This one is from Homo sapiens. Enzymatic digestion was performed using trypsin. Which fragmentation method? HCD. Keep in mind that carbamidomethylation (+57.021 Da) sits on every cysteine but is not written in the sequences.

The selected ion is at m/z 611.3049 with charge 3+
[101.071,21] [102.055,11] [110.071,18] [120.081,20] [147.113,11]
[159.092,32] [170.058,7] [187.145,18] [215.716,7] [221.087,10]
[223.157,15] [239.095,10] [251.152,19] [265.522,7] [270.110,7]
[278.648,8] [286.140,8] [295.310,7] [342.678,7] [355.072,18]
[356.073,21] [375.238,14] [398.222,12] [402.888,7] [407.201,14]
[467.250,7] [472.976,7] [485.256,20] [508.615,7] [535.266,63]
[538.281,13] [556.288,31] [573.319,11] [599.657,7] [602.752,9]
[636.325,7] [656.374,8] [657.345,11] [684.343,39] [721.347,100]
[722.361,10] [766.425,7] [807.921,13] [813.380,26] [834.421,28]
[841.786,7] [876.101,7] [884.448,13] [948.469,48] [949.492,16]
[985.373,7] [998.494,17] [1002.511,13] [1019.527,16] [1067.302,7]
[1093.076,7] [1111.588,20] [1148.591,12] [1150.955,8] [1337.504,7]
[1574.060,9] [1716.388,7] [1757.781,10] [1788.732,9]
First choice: HLFSAQQ(+0.98)ANLWCLSR 0.75 or HLFSAQQANLWCLSR selected as M+1 0.20
Protein's organism: Homo sapiens; Neutral mass: 1830.893 Da
Ion assignments, taking the likeliest candidate: y_3 = 375.238, y_4 = 535.266, y_5 = 721.347, y_6 = 834.421, y_7 = 948.469, y_8 = 1019.527, b_2 = 251.152, b_3 = 398.222, b_4 = 485.256, b_5 = 556.288, b_5++ = 278.648, b_6 = 684.343, b_6++ = 342.678, b_7 = 813.380, b_7++ = 407.201, b_5-H2O = 538.281, a_2 = 223.157, Imm-Q = 101.071, Imm-H = 110.071, Imm-F = 120.081, Imm-W = 159.092